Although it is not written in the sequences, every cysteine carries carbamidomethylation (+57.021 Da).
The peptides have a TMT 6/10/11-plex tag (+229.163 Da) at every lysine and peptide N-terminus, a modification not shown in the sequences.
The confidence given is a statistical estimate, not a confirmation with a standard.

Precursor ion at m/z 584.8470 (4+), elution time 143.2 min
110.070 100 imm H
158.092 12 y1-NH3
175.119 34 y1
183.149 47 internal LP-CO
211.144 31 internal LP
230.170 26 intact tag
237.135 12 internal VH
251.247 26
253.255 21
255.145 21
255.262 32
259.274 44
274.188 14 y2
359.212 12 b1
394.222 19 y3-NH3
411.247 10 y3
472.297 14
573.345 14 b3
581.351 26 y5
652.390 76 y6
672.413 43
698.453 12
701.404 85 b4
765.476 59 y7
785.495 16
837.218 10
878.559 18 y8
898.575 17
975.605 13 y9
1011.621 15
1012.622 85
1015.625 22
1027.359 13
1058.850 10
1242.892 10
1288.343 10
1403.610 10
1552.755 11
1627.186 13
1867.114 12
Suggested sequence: ETLQHAELPLPLLAAVHVR
Probability: 0.98
Mods: only the fixed ones | Formula: C104[13C]4H179N28[15N]O28 | Calculated mass: 2335.3579 Da | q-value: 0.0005 | Measured neutral mass: 2335.359 Da | Order not fixed by the main ion series: T2-L3, H5-L10, A15-V16

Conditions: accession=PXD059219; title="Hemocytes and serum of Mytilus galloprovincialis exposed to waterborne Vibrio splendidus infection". Sample source (organism): Mytilus galloprovincialis. Conditions of this sample: run type: fraction series; material: hemocytes; tmt mix: 5 control and 5 Vibrio splendidus infected pools; fraction: high pH fraction 6. Enzyme: trypsin. Acquisition instrument: LTQ Orbitrap Elite.